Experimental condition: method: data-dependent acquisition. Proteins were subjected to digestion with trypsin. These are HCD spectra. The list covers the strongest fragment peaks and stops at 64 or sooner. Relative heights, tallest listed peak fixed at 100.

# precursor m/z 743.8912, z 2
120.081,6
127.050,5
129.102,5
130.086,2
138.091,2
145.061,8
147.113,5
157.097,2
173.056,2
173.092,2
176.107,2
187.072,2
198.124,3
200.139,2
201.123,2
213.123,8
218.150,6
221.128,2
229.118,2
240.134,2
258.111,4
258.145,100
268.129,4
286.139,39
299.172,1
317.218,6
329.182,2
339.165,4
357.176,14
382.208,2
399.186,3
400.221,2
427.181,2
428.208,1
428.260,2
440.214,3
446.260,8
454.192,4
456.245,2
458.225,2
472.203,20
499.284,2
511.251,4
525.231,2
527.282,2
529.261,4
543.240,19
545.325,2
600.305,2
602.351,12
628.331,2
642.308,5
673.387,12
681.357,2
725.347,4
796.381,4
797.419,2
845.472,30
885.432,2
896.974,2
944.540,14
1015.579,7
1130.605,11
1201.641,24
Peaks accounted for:
y1: 147.113
y2: 218.150
y3: 317.218
y4: 446.260
y5: 545.325
y6: 602.351
y7: 673.387
y9: 845.472
y10: 944.540
y11: 1015.579
y12: 1130.605
y13: 1201.641
b1: 173.056
b2: 286.139
b3: 357.176
b4: 472.203
b5: 543.240
b6: 642.308
b9: 885.432
y1-18: 129.102
y1-17: 130.086
y2-18: 200.139
y2-17: 201.123
y11-18^2: 499.284
b2-18: 268.129
b3-18: 339.165
b4-18: 454.192
b5-18: 525.231
b7-18: 725.347
b8-18: 796.381
a1: 145.061
a2: 258.145
a3: 329.182
internal-GV: 157.097
internal-TA: 173.092
internal-AD: 187.072
internal-VE: 229.118
internal-AAGV: 299.172
Call: [Carbamidomethyl]-DIADAVTAAGVEVAK
ID confidence: 0.55
Other candidates: D[Carbamidomethyl]IADAVTAAGVEVAK, probability 0.35
Measured neutral mass: 1485.768 Da